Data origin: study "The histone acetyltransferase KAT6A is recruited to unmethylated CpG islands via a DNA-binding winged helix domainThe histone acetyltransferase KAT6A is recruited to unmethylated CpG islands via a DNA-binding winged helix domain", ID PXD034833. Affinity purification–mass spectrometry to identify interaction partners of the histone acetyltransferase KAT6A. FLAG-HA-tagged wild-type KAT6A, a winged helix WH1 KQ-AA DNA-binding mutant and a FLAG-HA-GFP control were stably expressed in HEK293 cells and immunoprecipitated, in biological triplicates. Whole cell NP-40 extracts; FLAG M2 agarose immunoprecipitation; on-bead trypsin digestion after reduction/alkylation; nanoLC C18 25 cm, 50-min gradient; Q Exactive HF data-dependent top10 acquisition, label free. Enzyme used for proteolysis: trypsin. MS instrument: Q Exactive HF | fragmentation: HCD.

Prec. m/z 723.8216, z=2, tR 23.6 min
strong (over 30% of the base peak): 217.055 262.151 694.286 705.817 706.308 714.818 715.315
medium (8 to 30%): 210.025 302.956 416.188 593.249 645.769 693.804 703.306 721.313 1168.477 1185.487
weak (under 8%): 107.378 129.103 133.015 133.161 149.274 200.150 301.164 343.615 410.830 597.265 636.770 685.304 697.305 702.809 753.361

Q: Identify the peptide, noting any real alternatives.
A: GSRDYDRGYDSR
Conf.: firm

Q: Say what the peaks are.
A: y2+ = 262.151; b3+ = 301.164; b4+ = 416.188; b10++ = 593.249; y5+ = 597.265; b11++ = 636.770; b6+ = 694.286; p-H2O++ = 714.818; p-NH3++ = 715.315; y6+ = 753.361; b10-NH3+ = 1168.477; b10+ = 1185.487

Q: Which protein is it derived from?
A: Eukaryotic translation initiation factor 4B (EIF4B, P23588), residues 262 to 273.

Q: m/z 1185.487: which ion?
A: The peak at m/z 1185.487 is assigned to b10+, which represents the first 10 residues (GSRDYDRGYD), charge 1+.